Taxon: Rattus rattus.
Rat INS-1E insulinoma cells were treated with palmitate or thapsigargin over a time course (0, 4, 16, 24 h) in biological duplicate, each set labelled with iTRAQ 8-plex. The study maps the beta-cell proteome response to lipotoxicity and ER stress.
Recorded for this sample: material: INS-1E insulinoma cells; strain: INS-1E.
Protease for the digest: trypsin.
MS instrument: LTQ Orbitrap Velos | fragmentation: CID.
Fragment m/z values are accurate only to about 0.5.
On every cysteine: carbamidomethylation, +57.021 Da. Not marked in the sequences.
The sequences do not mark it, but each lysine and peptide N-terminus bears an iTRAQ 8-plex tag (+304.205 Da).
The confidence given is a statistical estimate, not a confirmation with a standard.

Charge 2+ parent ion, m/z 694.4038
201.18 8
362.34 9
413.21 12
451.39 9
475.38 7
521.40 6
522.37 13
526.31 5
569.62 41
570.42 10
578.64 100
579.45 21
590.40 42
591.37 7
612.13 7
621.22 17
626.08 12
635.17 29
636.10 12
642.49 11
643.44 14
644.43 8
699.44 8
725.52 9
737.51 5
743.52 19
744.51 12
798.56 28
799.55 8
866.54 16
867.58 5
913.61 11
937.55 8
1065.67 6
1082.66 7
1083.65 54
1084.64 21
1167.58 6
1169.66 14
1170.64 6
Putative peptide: GLDFEAK (very strong, 99%)
Modifications: only the fixed ones | Molecular formula: C49[13C]14H102N14[15N]2O18 | Theoretical neutral mass: 1386.7968 Da | Error: -2.7 ppm | Intensity explained: 26% | Bonds covered: 6 of 6 | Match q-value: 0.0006 | Protein match: Cadherin-1 (Cdh1, Q9R0T4) | Precursor neutral mass: 1386.793 Da
Peak labels: b1 at 362.34, y1 at 451.39, b2 at 475.38, y2 at 522.37, b3 at 590.40, b3 isotope at 591.37, b4 at 737.51, y4 at 798.56, y4 isotope at 799.55, b5 at 866.54, b5 isotope at 867.58, y5 at 913.61, b6 at 937.55